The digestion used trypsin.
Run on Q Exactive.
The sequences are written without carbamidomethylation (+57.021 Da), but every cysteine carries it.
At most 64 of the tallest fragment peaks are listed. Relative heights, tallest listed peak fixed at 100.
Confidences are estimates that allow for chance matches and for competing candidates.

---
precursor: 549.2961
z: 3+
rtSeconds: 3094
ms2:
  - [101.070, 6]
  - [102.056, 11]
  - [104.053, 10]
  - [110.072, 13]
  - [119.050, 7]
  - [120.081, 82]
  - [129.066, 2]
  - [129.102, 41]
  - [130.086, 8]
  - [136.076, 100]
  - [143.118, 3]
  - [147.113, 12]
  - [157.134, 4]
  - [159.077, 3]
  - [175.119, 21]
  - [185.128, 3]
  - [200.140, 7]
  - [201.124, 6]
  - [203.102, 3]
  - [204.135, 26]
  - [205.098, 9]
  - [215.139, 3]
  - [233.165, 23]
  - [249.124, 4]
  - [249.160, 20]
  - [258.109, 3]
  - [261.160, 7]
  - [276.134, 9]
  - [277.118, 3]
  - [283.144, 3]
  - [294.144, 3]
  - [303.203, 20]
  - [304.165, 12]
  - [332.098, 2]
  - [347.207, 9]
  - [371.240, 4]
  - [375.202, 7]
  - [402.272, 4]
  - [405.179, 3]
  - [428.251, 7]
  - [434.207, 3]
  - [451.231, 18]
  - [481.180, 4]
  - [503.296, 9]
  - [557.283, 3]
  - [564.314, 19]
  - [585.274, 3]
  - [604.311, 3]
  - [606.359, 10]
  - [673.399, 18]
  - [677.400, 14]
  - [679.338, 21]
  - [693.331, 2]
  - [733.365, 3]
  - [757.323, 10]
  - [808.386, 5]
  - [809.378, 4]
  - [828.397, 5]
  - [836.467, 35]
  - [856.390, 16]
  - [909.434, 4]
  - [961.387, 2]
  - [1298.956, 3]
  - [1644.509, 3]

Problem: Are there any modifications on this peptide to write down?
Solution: No modification to report.

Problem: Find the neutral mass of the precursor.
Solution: By the relation M = (m/z − 1.00728) × 3, M is 1644.866 Da.

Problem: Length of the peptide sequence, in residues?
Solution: Residues: 16.

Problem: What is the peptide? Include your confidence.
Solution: YLNGHGDVIAGFVVGK [very high, 99%]

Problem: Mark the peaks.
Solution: 101.070 -> int AG-CO, 110.072 -> immonium H, 120.081 -> immonium F, 129.066 -> int AG, 129.102 -> y(1)-H2O, 130.086 -> y(1)-NH3, 136.076 -> immonium Y, 147.113 -> y(1), 157.134 -> int IA-CO, 185.128 -> int IA, 204.135 -> y(2), 205.098 -> int GF, 249.160 -> a(2), 276.134 -> int AGF, 303.203 -> y(3), 304.165 -> int GFV, 375.202 -> int AGFV, 402.272 -> y(4), 557.283 -> a(5), 585.274 -> b(5), 606.359 -> y(6), 677.400 -> y(7), 757.323 -> b(7), 828.397 -> a(8), 856.390 -> b(8)
Apparently also in the isolation window: AKFEQMTEDLFER (3+, m/z 548.60): 175.119 -> y(1), 200.140 -> b(2), 347.207 -> b(3), 451.231 -> y(3), 564.314 -> y(4), 604.311 -> b(5), 679.338 -> y(5), 808.386 -> y(6), 909.434 -> y(7)